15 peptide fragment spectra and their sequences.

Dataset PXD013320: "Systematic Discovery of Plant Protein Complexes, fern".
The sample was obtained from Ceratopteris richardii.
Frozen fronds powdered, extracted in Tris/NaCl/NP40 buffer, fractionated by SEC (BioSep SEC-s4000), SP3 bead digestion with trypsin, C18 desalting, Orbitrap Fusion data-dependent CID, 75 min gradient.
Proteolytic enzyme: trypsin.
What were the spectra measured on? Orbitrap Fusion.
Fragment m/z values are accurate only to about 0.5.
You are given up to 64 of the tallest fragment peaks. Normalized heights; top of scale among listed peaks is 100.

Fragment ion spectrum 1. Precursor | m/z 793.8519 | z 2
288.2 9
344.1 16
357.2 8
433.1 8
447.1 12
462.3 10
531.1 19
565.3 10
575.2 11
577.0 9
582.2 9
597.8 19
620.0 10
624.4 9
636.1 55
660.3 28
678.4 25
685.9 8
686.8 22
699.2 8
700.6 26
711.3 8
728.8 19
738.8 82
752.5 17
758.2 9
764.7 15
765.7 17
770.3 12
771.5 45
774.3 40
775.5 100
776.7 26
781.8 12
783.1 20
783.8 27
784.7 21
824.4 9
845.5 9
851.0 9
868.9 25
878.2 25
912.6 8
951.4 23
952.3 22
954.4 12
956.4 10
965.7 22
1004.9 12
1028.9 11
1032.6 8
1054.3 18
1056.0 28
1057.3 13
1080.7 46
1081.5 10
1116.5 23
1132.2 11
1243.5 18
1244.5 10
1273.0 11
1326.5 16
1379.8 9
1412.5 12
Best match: DVEYEYQEENLR (confidence 0.99)
Measured neutral mass: 1585.689 Da
Stretches of unproven order: D1-V2, Y6-Q7, E9-N10
Ions assigned:
- y2, 288.2
- b3, 344.1
- y4, 531.1
- b5, 636.1
- y5, 660.3
- y10 2+, 686.8
- y6-H2O, 770.3
- y7, 951.4
- y8, 1080.7
- y8 isotope, 1081.5
- y9, 1243.5
- y9 isotope, 1244.5
- b11, 1412.5

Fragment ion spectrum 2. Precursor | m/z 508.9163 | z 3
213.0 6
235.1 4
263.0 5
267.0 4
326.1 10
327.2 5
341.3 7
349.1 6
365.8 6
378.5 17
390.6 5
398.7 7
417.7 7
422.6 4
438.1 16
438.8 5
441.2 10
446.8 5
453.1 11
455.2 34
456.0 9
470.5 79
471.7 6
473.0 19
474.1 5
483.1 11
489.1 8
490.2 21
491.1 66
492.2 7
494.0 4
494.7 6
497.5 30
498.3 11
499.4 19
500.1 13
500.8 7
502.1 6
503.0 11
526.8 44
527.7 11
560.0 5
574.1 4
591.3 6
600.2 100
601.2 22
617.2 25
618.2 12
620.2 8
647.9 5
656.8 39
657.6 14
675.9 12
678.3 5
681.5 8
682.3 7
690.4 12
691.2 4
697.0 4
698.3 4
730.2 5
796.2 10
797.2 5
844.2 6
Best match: DPIFFAHHGNVDR (confidence 0.99)
Measured neutral mass: 1523.727 Da
Stretches of unproven order: G9-D12
Ions assigned:
- b2, 213.0
- b3, 326.1
- y6 2+, 349.1
- y7 2+, 417.7
- y8 2+, 453.1
- b4-H2O, 455.2
- b4-H2O isotope, 456.0
- y12 3+, 470.5
- b4, 473.0
- b4 isotope, 474.1
- b8 2+, 483.1
- y9 2+, 526.8
- y10 2+, 600.2
- b5, 620.2
- y11 2+, 656.8
- b12 2+, 675.9

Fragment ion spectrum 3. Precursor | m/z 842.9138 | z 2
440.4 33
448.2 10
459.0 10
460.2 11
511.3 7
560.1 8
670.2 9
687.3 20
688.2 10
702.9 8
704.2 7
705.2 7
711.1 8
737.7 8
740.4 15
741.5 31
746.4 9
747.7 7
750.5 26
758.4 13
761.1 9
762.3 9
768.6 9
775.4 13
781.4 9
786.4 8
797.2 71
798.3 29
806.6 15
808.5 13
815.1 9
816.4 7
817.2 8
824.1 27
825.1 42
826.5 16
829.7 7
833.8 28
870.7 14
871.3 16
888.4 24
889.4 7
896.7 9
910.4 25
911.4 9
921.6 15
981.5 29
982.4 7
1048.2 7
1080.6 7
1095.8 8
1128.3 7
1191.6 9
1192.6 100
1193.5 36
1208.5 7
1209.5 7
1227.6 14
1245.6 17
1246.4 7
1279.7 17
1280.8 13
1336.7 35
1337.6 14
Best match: GNAYAQVALGTDDVYK (confidence 0.90)
Measured neutral mass: 1683.813 Da
Stretches of unproven order: G1-Y4, T11-K16
Ions assigned:
- b5-NH3, 460.2
- b7-NH3, 687.3
- b7-NH3 isotope, 688.2
- b7, 704.2
- y6, 740.4
- b8-NH3, 758.4
- b8, 775.4
- y7, 797.2
- y7 isotope, 798.3
- prec-H2O 2+, 833.8
- b9-NH3, 871.3
- b9, 888.4
- b9 isotope, 889.4
- y8, 910.4
- y8 isotope, 911.4
- y9, 981.5
- y9 isotope, 982.4
- y10, 1080.6
- y11-NH3, 1191.6
- y11, 1208.5
- y12, 1279.7
- y12 isotope, 1280.8

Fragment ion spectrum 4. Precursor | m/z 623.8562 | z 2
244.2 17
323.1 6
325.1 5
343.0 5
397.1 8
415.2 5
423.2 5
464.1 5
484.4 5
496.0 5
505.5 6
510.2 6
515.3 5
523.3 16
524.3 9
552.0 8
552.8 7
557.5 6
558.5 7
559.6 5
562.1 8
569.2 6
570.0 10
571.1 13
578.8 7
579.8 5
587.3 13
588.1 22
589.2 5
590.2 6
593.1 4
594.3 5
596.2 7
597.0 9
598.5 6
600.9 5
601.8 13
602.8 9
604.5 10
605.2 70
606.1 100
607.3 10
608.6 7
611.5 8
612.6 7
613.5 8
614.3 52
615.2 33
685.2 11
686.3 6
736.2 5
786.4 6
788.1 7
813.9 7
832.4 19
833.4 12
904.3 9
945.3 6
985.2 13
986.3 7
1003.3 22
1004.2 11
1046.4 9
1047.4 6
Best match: SITIFAGDVVPK (confidence 0.99)
Measured neutral mass: 1245.698 Da
Stretches of unproven order: S1-I2, T3-I4, G7-V9, P11-K12
Ions assigned:
- y2, 244.2
- y3-H2O, 325.1
- b4-H2O, 397.1
- b4, 415.2
- b5, 562.1
- y6-H2O, 596.2
- y6, 614.3
- y7, 685.2
- y7 isotope, 686.3
- y8, 832.4
- y8 isotope, 833.4
- b9, 904.3
- b10, 1003.3
- b10 isotope, 1004.2
- y10, 1046.4
- y10 isotope, 1047.4

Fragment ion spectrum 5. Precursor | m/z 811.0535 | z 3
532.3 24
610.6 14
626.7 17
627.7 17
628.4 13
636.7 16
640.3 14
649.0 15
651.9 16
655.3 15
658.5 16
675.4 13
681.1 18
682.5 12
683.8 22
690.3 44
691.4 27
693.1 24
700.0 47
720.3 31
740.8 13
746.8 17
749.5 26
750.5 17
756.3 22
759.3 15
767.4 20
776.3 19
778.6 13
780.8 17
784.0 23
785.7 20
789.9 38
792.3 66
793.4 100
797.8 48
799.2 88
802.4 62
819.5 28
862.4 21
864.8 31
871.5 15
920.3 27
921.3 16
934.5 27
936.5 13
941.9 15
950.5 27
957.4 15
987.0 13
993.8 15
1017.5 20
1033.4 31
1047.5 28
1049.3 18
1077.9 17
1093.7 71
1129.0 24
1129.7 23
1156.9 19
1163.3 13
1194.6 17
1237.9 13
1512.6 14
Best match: YPTTGTEALLM[+15.9949]GM[+15.9949]LTEGTSQAAR (confidence 0.90)
Measured neutral mass: 2430.139 Da
Stretches of unproven order: Y1-L9, G12-M13, G17-T18, Q20-A21
Ions assigned:
- y5, 532.3
- y7, 690.3
- y13 2+, 693.1
- b13 2+, 700.0
- y14 2+, 749.5
- b14 2+, 756.3
- b15-H2O 2+, 797.8
- y8-NH3, 802.4
- y8, 819.5
- b16-H2O 2+, 862.4
- b16 2+, 871.5
- y9, 920.3
- y9 isotope, 921.3
- b9, 934.5
- b18 2+, 950.5
- b19 2+, 993.8
- y10, 1033.4
- b10, 1047.5
- b21 2+, 1093.7
- b22 2+, 1129.0
- b11, 1194.6

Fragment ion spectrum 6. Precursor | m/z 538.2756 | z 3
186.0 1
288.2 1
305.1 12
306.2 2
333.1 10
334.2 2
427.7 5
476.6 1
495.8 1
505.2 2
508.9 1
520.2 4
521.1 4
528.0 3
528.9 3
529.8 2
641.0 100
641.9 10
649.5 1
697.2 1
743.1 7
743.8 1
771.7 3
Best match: AGGFPEPEIVHFNAK (confidence 0.90)
Measured neutral mass: 1611.805 Da
Stretches of unproven order: G3-F4, P5-E6, P7-K15
Ions assigned:
- a4, 305.1
- b4, 333.1
- y11 3+, 427.7
- y9 2+, 528.0
- y11 2+, 641.0
- y13 2+, 743.1
- y14 2+, 771.7

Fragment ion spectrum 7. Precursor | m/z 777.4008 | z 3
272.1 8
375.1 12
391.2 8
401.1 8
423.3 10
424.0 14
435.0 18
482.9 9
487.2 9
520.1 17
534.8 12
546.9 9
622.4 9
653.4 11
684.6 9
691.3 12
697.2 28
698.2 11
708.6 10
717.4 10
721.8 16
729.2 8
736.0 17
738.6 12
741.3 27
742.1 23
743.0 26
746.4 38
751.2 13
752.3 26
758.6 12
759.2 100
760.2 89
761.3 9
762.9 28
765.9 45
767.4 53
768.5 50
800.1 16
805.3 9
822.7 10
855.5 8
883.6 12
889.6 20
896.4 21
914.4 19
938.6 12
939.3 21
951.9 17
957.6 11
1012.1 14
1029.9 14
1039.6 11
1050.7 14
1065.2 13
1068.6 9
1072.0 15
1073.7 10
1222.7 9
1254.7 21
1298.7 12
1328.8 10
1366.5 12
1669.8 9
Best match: SLLQSDALFDYILETSVYPR (confidence 0.90)
Measured neutral mass: 2329.181 Da
Stretches of unproven order: S1-L8, F9-I12, L13-E14, S16-V17, P19-R20
Ions assigned:
- y2, 272.1
- y3, 435.0
- y8 2+, 482.9
- y12 2+, 752.3
- b14 2+, 805.3
- b15 2+, 855.5
- b12, 1366.5

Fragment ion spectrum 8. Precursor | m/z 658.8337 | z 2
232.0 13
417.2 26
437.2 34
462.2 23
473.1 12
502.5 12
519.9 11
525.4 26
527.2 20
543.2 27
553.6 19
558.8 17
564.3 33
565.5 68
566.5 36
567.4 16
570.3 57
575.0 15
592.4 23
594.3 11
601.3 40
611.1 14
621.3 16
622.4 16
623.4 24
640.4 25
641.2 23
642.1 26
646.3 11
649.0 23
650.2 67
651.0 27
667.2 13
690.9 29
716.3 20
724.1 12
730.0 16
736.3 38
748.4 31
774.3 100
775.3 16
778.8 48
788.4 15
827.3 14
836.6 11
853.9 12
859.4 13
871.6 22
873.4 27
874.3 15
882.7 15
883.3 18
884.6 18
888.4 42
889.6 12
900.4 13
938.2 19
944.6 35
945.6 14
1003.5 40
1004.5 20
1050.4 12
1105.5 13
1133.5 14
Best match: ALEDNPLFNAGR (confidence 0.99)
Measured neutral mass: 1315.653 Da
Stretches of unproven order: L2-E3, N9-A10, G11-R12
Ions assigned:
- y2, 232.0
- y4, 417.2
- b5, 543.2
- y5, 564.3
- y11 2+, 623.4
- b6, 640.4
- prec-H2O 2+, 650.2
- y7, 774.3
- y7 isotope, 775.3
- b8-NH3, 883.3
- y8, 888.4
- y8 isotope, 889.6
- b8, 900.4
- y9, 1003.5
- y9 isotope, 1004.5

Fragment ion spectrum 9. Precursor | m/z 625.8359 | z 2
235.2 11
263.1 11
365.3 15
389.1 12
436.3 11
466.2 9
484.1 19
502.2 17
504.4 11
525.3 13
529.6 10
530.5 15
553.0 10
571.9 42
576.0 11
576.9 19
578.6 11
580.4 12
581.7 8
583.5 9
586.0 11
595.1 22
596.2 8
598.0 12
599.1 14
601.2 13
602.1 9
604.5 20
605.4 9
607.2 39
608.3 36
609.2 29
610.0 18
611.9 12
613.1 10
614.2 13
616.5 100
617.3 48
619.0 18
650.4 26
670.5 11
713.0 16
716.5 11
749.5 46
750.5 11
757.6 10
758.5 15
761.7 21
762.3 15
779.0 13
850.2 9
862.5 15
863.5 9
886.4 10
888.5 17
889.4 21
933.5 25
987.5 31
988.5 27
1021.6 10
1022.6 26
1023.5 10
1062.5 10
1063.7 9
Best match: TSEALVDVAAFK (confidence 0.99)
Measured neutral mass: 1249.657 Da
Stretches of unproven order: T1-S2, A10-K12
Ions assigned:
- y3, 365.3
- b4, 389.1
- y4, 436.3
- b5-H2O, 484.1
- b5, 502.2
- b6, 601.2
- prec-H2O 2+, 616.5
- y6, 650.4
- b7, 716.5
- y7, 749.5
- y7 isotope, 750.5
- y8, 862.5
- y8 isotope, 863.5
- b9, 886.4
- y9, 933.5
- y10, 1062.5

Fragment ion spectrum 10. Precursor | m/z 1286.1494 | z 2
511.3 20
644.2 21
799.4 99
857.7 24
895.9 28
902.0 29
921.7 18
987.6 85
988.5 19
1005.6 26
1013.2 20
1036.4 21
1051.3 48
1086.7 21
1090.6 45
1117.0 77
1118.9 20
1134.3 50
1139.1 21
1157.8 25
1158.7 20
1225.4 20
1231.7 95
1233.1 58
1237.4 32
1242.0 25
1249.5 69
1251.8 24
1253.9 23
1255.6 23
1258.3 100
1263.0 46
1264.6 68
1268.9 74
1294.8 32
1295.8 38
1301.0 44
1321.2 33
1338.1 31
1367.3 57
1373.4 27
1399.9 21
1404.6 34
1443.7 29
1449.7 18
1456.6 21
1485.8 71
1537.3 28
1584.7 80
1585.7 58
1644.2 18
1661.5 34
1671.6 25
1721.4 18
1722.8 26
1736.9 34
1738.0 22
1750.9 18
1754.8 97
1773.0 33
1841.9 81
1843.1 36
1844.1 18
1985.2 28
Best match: [+42.0106]-MDQISISANQFHAVSTPTVDIVR (confidence 0.90)
Measured neutral mass: 2570.284 Da
Stretches of unproven order: M1-I6, A8-F11, H12-A13, T16-R23
Ions assigned:
- y7 or b7-H2O, 799.4
- y17 2+, 921.7
- y9, 987.6
- y9 isotope, 988.5
- y10, 1086.7
- y12, 1294.8
- b14, 1584.7
- b14 isotope, 1585.7
- b15, 1671.6
- y16, 1754.8
- y17, 1841.9

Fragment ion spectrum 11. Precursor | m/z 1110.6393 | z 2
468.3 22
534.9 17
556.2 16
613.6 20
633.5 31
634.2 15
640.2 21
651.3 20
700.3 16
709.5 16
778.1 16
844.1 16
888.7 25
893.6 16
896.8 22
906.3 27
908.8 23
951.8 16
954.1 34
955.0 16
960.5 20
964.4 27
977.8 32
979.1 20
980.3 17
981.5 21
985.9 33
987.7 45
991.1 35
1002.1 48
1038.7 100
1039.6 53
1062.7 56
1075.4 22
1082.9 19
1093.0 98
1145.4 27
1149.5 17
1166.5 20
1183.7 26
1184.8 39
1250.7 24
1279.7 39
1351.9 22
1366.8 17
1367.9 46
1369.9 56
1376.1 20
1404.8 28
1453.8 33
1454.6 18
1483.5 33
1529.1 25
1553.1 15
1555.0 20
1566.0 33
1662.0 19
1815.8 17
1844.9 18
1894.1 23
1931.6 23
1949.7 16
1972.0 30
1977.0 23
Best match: QVVNNIVSSIQPLQNLNVLK (confidence 0.90)
Measured neutral mass: 2219.264 Da
Stretches of unproven order: Q1-V3, N4-I6, S9-I10, P12-Q14, N15-K20
Ions assigned:
- b6-NH3, 651.3
- y6, 700.3
- y9, 1038.7
- y9 isotope, 1039.6
- y10, 1166.5
- y11 or b12, 1279.7
- y12, 1366.8
- y13, 1453.8
- y14, 1553.1
- b17-NH3, 1844.9
- y17, 1894.1

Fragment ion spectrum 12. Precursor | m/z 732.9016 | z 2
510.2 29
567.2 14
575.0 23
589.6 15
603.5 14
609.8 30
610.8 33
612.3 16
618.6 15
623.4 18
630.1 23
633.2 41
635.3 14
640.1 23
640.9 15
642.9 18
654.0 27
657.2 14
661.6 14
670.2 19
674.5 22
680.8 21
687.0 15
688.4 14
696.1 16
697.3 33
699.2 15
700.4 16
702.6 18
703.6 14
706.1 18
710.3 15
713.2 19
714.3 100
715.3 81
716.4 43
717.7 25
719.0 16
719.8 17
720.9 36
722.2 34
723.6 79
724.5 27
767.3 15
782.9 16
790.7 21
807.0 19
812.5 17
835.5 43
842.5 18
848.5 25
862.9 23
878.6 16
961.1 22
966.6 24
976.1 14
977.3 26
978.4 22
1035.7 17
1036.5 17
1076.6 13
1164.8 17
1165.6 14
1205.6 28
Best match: SVNESLLVIEAYK (confidence 0.99)
Measured neutral mass: 1463.789 Da
Stretches of unproven order: S1-E4, S5-L6, E10-K13
Ions assigned:
- y4, 510.2
- b6-H2O, 612.3
- y5, 623.4
- b6, 630.1
- y6, 722.2
- prec-H2O 2+, 723.6
- y7, 835.5
- b8, 842.5
- y9, 1035.7

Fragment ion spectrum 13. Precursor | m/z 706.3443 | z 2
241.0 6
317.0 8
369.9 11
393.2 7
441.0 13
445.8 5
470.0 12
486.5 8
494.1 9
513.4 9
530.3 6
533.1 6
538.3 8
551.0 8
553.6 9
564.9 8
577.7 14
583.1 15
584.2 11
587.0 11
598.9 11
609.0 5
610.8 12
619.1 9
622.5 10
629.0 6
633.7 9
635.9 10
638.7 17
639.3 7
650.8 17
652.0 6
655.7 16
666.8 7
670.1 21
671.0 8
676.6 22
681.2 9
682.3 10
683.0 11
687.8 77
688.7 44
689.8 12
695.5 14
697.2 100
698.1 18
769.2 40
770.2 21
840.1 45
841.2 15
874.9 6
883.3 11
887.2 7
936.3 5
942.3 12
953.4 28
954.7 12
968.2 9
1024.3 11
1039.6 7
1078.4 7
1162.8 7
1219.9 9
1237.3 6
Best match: EEEAIASVHEAAR (confidence 0.99)
Measured neutral mass: 1410.674 Da
Stretches of unproven order: H9-E10
Ions assigned:
- b2-H2O, 241.0
- y3, 317.0
- b3-H2O, 369.9
- b4-H2O, 441.0
- y5, 583.1
- y6, 682.3
- prec-H2O 2+, 697.2
- y7, 769.2
- y7 isotope, 770.2
- y8, 840.1
- y8 isotope, 841.2
- y9-NH3, 936.3
- y9, 953.4
- y10, 1024.3
- b10-NH3, 1078.4
- b12, 1237.3

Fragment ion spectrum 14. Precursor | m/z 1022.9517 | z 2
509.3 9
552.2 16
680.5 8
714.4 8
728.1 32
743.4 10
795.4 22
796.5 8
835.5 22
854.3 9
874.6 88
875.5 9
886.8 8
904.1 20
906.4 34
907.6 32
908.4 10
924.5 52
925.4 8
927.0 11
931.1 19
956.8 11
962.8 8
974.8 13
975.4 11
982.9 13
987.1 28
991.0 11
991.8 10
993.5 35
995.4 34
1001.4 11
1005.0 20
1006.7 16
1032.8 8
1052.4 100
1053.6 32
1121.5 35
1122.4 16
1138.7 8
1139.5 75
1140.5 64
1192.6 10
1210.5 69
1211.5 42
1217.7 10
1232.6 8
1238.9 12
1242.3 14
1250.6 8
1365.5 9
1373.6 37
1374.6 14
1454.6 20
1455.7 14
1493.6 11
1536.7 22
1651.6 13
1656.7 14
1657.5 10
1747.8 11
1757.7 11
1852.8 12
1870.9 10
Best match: MVYDYYASGAEDQYTLR (confidence 0.99)
Measured neutral mass: 2043.889 Da
Stretches of unproven order: M1-Y3
Ions assigned:
- b4, 509.3
- y4, 552.2
- y5, 680.5
- y6, 795.4
- y6 isotope, 796.5
- b7, 906.4
- y7, 924.5
- y7 isotope, 925.4
- b8-H2O, 975.4
- b8, 993.5
- y8, 995.4
- y9, 1052.4
- y9 isotope, 1053.6
- b10, 1121.5
- b10 isotope, 1122.4
- y10, 1139.5
- y10 isotope, 1140.5
- y11-H2O, 1192.6
- y11, 1210.5
- y11 isotope, 1211.5
- b11-H2O, 1232.6
- b11, 1250.6
- b12, 1365.5
- y12, 1373.6
- y12 isotope, 1374.6
- b13, 1493.6
- y13, 1536.7
- y14, 1651.6
- b14, 1656.7
- b14 isotope, 1657.5
- b15, 1757.7
- b16-H2O, 1852.8
- b16, 1870.9

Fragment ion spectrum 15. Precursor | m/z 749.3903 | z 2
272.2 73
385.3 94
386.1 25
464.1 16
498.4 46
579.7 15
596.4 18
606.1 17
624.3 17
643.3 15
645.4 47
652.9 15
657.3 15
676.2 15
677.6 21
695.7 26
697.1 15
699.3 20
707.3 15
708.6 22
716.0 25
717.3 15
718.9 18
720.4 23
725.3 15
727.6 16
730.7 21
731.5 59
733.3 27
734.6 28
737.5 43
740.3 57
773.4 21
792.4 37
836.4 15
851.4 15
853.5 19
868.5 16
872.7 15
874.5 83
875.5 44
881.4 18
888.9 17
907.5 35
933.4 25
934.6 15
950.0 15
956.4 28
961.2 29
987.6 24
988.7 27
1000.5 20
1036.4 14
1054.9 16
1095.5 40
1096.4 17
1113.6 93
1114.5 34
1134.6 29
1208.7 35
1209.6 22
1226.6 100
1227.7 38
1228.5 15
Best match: M[+15.9949]SEFITQFILPR (confidence 0.99)
Measured neutral mass: 1496.766 Da
Stretches of unproven order: M1-E3, P11-R12
Ions assigned:
- y2, 272.2
- y3, 385.3
- y3 isotope, 386.1
- y4, 498.4
- b5, 624.3
- y5, 645.4
- b6-H2O, 707.3
- b6, 725.3
- prec-H2O 2+, 740.3
- y6, 773.4
- b7-NH3, 836.4
- b7, 853.5
- y7, 874.5
- y7 isotope, 875.5
- y8, 987.6
- b8, 1000.5
- b9, 1113.6
- b9 isotope, 1114.5
- y9, 1134.6
- b10-H2O, 1208.7
- b10, 1226.6
- b10 isotope, 1227.7